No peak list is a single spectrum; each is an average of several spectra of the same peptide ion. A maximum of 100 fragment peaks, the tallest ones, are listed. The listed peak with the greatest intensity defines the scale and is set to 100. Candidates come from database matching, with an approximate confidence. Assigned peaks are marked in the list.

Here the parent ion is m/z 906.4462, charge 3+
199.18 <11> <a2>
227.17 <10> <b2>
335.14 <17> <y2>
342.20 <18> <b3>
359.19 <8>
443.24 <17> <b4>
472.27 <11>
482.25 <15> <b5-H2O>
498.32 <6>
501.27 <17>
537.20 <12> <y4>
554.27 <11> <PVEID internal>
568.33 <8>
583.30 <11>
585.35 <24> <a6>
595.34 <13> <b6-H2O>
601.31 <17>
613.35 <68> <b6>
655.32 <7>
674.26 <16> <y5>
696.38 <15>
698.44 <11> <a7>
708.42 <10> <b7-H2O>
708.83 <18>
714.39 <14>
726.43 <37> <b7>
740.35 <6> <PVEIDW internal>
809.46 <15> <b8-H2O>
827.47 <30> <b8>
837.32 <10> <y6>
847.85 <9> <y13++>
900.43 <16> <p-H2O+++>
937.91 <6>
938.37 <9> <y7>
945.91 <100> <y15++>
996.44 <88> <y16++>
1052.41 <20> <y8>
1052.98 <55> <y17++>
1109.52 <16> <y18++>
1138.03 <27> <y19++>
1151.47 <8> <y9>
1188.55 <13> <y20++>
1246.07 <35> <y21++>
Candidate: LIDTGLLTPVEIDWVNTYHSDC(cam)R [0.99]
PTMs: carbamidomethylation on C22
Calculated mass: 2716.3167 Da

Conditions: Sample origin: Zea mays. Which fragmentation method? CID.